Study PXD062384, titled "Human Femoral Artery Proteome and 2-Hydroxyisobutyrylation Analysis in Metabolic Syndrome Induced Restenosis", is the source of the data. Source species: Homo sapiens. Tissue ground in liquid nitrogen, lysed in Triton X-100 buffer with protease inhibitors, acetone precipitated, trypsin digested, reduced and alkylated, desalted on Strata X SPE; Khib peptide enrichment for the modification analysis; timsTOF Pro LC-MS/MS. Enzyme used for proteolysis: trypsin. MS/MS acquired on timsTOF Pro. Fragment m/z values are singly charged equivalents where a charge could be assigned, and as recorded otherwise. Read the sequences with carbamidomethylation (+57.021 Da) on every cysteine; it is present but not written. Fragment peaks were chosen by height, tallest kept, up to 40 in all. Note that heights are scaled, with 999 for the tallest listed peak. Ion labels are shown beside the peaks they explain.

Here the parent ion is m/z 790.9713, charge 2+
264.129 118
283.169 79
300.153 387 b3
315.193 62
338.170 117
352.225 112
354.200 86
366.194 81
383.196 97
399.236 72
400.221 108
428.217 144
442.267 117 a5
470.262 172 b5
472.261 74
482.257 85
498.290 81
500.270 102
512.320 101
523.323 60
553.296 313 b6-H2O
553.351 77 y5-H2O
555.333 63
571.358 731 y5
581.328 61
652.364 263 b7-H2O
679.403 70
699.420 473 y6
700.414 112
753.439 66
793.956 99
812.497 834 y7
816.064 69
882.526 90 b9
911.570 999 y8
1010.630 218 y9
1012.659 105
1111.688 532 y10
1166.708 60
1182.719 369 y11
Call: AVEVATVVIQPSVLR (firm)
Modifications: none
Theoretical neutral mass: 1579.9297 Da
Source protein: Prostaglandin F2 receptor negative regulator (PTGFRN, Q9P2B2)